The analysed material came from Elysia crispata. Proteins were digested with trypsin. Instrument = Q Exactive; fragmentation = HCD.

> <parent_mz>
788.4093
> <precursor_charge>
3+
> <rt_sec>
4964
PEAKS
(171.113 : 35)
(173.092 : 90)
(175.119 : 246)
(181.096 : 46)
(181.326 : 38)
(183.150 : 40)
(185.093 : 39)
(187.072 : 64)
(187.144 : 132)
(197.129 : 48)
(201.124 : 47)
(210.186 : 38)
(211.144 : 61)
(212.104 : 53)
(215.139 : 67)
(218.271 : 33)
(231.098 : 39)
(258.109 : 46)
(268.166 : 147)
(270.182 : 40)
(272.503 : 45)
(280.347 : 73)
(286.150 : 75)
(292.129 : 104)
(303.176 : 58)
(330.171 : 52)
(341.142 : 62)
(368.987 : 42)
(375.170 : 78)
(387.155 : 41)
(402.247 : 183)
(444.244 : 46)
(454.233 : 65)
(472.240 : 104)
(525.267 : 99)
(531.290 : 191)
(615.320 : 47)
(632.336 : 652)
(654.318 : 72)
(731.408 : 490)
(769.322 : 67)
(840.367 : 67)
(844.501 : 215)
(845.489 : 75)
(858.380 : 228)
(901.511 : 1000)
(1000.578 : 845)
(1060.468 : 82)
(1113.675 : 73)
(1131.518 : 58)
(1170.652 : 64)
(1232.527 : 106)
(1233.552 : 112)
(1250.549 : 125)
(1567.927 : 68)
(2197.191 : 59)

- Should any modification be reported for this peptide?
  None.

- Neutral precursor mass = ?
  2362.206 Da. Working: subtract the proton mass 1.00728 from the m/z, then multiply by 3.

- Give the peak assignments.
  175.119 -> y1; 303.176 -> y2; 402.247 -> y3; 531.290 -> y4; 632.336 -> y5; 731.408 -> y6; 844.501 -> y7; 901.511 -> y8; 1000.578 -> y9; 1113.675 -> y10; 173.092 -> b2; 472.240 -> b5; 858.380 -> b9; 1250.549 -> b12; 286.150 -> y2-17; 615.320 -> y5-17; 268.166 -> b3-18; 454.233 -> b5-18; 525.267 -> b6-18; 654.318 -> b7-18; 840.367 -> b9-18; 1131.518 -> b11-18; 1232.527 -> b12-18; 444.244 -> a5; 171.113 -> internal-LG; 187.072 -> internal-GE; 187.144 -> internal-TL-28; 197.129 -> internal-TL-18; 201.124 -> internal-VT; 215.139 -> internal-TL; 231.098 -> internal-TE; 258.109 -> internal-GEA; 270.182 -> internal-IVG; 292.129 -> internal-YQ

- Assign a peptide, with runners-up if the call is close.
  ATLGEAEGEYQTIVGLVTEVQR - 99%

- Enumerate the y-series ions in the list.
  y1, y2, y3, y4, y5, y6, y7, y8, y9 and y10.

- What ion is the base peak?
  m/z 901.511 is labelled y8, which refers to the last 8 residues (GLVTEVQR), charge 1+.

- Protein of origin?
  F-actin cross-linking protein (RRG08_054360, A0AAE1B499), residues 608 to 629.

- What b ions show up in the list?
  b2, b5, b9 and b12.